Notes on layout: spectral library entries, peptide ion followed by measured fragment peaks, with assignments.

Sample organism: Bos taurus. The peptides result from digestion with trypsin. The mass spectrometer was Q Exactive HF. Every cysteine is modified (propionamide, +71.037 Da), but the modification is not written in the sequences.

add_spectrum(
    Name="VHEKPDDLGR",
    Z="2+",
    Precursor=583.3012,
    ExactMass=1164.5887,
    m_z=[86.097,109.505,110.071,129.102,164.118,166.061,209.139,212.958,213.558,220.108,232.141,234.145,237.107,237.135,240.134,267.109,309.496,345.224,348.164,353.743,366.177,368.231,395.202,460.250,494.272,533.767,546.115,565.781,672.328,800.426,821.378,911.461,929.466],
    abundance=[4,3,12,9,4,36,14,7,3,29,5,8,5,100,11,17,3,35,5,4,51,4,5,17,7,77,4,8,67,41,7,12,59],
    ion=["immonium L/I","","immonium H","","","","a2","","","","y2","","","b2","","internal HE","","y3","b3-H2O","","b3","","internal HEK","y4","b4","y9++","","","y6","y7","b7","y8-H2O","y8"]
)
Match confidence: confident

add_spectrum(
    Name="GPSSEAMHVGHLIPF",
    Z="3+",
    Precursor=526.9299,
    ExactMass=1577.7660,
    m_z=[110.072,120.081,127.077,127.087,136.076,150.067,155.081,155.094,166.086,195.087,195.150,204.135,217.133,224.103,242.113,263.139,303.562,308.172,309.155,311.135,355.157,375.236,400.253,422.166,425.188,445.184,459.697,468.704,490.260,502.196,503.231,511.246,517.231,522.742,525.244,531.743,536.734,544.297,545.740,573.771,579.282,588.285,589.308,593.278,602.281,643.241,644.827,650.322,657.384,658.828,704.356,742.322,746.377,896.380,936.399,953.419,962.450,1021.482,1049.474,1075.539,1090.476,1162.557,1163.576,1203.552],
    abundance=[9,3,1,17,2,2,9,1,2,2,1,2,1,2,3,100,1,1,1,1,2,2,2,1,1,2,1,2,2,2,2,2,3,1,2,8,5,1,21,2,3,15,1,3,10,1,2,1,1,1,4,1,2,2,4,3,2,1,4,1,5,3,2,2],
    ion=["immonium H","immonium F","","a2","","","b2","","y1","internal GH","","","","b3-H2O","b3","y2","","internal GHL","","b4-H2O","","","","","","","","","","","","","","","","","b11-H2O++","","b11++","","","","","b12-H2O++","b12++","","","","","b13++","","","","b9","","b10","","","","","b11","","","b12"]
)
Match confidence: confident

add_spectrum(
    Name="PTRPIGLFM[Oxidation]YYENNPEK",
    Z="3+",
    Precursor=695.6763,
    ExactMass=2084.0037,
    m_z=[147.113,169.133,173.128,175.119,185.092,185.166,197.129,199.108,201.123,212.964,226.082,242.078,244.093,261.156,265.118,277.154,312.157,339.166,341.110,354.232,355.207,368.232,373.209,392.194,427.769,441.763,463.232,469.284,496.254,515.280,529.306,534.273,575.289,601.290,622.370,647.355,674.340,703.342,707.457,710.388,721.326,725.898,727.413,730.335,735.452,736.446,757.327,776.397,805.891,806.405,823.464,870.465,882.519,883.511,893.400,904.458,905.450,1029.545,1034.504,1044.616,1056.454,1139.514,1256.704,1261.524],
    abundance=[46,22,25,37,19,21,22,20,24,66,26,27,60,49,28,20,25,34,23,35,32,27,75,24,23,45,30,21,80,51,22,37,21,41,26,28,57,35,38,26,22,22,31,47,89,42,24,35,19,35,26,24,87,49,100,66,25,27,23,20,74,32,19,20],
    ion=["y1","","","","","","","b2","","","","","","","","","","","","","b3","b7++","y3","","","b8++","","","","b9++","","","","y5","b6","","parent-CH4SO+++","","a7","","","","","y6","b7","","","","","","","","b8","","y7","","b15++","b9","","","y8","","",""]
)
Match confidence: confident